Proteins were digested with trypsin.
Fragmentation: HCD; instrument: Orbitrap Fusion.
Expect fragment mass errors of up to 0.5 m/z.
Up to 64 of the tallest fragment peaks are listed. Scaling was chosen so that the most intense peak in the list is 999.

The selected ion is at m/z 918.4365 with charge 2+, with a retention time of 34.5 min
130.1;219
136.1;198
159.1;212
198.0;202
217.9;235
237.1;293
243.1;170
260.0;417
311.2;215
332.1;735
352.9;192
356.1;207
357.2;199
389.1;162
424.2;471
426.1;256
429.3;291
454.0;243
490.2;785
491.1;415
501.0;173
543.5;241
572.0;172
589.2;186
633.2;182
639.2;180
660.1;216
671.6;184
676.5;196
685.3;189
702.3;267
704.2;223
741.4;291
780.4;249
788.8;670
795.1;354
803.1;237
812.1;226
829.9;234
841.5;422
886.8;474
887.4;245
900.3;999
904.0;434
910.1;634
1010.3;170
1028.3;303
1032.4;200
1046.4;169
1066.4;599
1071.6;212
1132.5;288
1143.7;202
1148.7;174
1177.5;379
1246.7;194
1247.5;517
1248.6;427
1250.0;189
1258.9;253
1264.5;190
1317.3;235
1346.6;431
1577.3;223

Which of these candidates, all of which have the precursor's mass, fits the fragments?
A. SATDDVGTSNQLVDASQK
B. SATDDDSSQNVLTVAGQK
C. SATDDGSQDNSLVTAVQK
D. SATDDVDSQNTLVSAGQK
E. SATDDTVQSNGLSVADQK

Selected: D, SATDDVDSQNTLVSAGQK.

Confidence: high, 99%
Marked peaks: 159.1: b2, 243.1: b3-NH3, 260.0: b3, 332.1: y3, 490.2: y5, 589.2: b6 or y6, 685.3: y7-NH3, 702.3: y7, 704.2: b7, 788.8: y15++, 1132.5: y11, 1247.5: y12, 1248.6: y12 iso1, 1346.6: y13